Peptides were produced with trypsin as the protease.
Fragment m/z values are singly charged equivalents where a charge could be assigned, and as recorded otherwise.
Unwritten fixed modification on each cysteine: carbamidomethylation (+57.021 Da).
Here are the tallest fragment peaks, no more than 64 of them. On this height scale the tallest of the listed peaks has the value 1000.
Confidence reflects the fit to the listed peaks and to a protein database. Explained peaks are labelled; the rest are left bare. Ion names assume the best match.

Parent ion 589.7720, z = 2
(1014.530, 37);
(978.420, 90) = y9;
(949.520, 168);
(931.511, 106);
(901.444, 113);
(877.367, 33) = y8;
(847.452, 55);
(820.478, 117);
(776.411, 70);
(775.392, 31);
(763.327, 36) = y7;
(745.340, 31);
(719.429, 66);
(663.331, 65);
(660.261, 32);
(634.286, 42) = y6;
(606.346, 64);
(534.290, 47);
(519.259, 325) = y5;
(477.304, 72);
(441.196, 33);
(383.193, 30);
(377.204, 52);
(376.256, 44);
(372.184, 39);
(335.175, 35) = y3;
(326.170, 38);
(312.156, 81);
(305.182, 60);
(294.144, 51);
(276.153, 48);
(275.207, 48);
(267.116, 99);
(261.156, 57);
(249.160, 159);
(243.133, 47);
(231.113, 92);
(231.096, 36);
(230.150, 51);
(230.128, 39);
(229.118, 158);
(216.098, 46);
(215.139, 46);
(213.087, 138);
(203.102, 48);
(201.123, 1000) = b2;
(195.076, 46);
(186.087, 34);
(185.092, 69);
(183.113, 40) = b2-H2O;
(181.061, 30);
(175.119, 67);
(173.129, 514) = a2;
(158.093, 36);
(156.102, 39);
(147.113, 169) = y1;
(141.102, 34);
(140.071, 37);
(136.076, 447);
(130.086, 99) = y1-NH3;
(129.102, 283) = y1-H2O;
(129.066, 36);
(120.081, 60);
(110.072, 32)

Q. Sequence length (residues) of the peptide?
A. The peptide is 11 residues long.

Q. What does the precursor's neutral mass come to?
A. 1177.529 Da, found by subtracting 1.00728 from the m/z and multiplying the difference by 2.

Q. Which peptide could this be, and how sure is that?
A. SITNEDPSGMK
Posterior probability: 99%
Other contenders: n/a

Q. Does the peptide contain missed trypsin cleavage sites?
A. No missed cleavages.

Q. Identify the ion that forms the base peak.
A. The signal at m/z 201.123 corresponds to b2, namely the first 2 residues (SI), charge 1+.

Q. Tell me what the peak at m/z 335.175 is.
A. The signal at m/z 335.175 is annotated y3: the last 3 residues (GMK), charge 1+.

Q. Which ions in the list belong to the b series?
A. b2.